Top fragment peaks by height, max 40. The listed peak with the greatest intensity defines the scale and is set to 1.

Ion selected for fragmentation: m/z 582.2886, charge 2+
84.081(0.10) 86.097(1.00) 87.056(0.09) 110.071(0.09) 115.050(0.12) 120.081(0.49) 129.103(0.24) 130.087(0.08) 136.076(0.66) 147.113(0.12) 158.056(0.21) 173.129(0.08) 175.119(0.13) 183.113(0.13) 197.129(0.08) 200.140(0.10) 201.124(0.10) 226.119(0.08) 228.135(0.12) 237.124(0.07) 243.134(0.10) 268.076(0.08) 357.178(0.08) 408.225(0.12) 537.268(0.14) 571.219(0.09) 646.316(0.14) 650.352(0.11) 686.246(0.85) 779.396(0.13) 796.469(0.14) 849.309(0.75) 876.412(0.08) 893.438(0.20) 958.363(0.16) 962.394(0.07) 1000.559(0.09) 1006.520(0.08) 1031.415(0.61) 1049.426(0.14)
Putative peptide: [Acetyl]-NLNELENFK selected as M+1
Confidence in the match: fairly high, 85%
Mods: acetylation on the N-terminus | Theoretical neutral mass: 1161.5666 Da | Share of listed intensity explained: 37% | Order not fixed by the main ion series: N7-F8
Assigned peaks: 147.113 [y(1)]; 408.225 [y(3)]; 537.268 [y(4)]; 650.352 [y(5)]; 779.396 [y(6)]; 893.438 [y(7)]; 1006.520 [y(8)]; 129.103 [y(1)-18]; 130.087 [y(1)-17]; 876.412 [y(7)-17]; 357.178 [int. LNE]; 84.081 [imm. K-17]; 86.097 [imm. L/I]; 87.056 [imm. N]; 120.081 [imm. F]

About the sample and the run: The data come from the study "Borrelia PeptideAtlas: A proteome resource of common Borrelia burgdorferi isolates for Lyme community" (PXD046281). The sample is from Borreliella burgdorferi. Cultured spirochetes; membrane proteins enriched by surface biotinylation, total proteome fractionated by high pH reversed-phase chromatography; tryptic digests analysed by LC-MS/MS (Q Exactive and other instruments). Recorded for this sample: run type: fraction series; strain: B31-5A4; extract: total proteome, high pH reversed-phase fractionation; fraction: fraction 9.